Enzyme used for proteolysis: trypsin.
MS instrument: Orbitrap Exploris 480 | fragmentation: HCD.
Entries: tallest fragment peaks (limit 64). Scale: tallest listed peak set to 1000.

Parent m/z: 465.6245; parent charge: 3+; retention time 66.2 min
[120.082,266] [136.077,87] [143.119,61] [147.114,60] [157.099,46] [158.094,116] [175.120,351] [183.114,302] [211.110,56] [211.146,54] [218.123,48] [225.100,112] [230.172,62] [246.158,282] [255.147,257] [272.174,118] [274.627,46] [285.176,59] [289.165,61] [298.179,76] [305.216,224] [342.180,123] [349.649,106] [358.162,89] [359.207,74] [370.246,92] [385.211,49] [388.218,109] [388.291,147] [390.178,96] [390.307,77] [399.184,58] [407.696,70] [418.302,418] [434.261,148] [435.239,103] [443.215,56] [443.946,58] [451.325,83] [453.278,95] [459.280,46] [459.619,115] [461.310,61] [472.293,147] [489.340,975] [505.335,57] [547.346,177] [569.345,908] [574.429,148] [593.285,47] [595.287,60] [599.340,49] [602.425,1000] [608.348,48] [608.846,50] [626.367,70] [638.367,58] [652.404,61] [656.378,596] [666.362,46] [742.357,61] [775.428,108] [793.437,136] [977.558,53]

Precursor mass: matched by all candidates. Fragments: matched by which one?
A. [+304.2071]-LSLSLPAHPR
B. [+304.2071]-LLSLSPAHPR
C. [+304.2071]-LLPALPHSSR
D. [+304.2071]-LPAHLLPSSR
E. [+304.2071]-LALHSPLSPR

E, which is [+304.2071]-LALHSPLSPR. Matches among the b and y ions: 6 for A, 5 for B, 3 for C, 3 for D and 13 for E.

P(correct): 0.99
Ions assigned: y1-NH3 158.094, y1 175.120, int(PL) 211.146, int(HS) 225.100, y2-NH3 255.147, y2 272.174, y5++ 285.176, int(SPL) 298.179, tag ion 305.216, y3-NH3 342.180, y3 359.207, b4++ 370.246, int(SPLS) 385.211, y7-H2O++ 388.218, a1 390.307, b1 418.302, int(LHSP) 435.239, precursor-H2O+++ 459.619, y4 472.293, b2 489.340, y5 569.345, a3 574.429, b3 602.425, y6-H2O 638.367, y6 656.378, y7-H2O 775.428, y7 793.437, y9 977.558